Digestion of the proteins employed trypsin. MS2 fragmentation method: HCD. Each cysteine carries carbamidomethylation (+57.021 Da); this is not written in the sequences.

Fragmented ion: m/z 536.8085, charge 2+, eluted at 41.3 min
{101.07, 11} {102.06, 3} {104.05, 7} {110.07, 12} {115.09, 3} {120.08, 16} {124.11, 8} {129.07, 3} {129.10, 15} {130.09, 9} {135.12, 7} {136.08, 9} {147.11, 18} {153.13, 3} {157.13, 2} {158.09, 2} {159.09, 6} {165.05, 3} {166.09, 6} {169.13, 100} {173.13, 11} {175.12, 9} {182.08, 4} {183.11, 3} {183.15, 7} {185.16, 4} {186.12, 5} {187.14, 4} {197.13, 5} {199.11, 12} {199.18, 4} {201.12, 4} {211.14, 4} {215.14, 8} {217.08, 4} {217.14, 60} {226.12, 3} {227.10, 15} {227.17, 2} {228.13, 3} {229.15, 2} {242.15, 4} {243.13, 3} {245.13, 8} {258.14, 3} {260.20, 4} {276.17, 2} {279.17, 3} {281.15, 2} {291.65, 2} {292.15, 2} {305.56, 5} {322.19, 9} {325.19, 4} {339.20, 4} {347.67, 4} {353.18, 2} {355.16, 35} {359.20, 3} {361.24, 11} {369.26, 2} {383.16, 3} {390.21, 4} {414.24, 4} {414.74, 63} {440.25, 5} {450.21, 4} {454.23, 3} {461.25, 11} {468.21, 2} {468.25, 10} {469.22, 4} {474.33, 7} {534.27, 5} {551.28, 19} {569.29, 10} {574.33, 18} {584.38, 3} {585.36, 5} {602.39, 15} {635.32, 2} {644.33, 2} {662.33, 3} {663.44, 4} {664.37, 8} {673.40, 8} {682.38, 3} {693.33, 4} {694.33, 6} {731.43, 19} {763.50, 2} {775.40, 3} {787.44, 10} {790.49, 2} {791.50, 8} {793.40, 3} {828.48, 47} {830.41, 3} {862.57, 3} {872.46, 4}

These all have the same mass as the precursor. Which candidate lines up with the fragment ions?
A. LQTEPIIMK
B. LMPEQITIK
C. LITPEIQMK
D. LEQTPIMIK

B - LMPEQITIK.

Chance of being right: 0.99
Explained peaks:
147.11,y1+
260.20,y2+
361.24,y3+
474.33,y4+
602.39,y5+
731.43,y6+
828.48,y7+
414.74,y7++
245.13,b2+
129.10,y1-H2O+
130.09,y1-NH3+
229.15,y4-NH3++
584.38,y5-H2O+
585.36,y5-NH3+
217.14,a2+
355.16,int(PEQ)
569.29,int(PEQIT)
682.38,int(PEQITI)
101.07,imm Q
102.06,imm E
104.05,imm M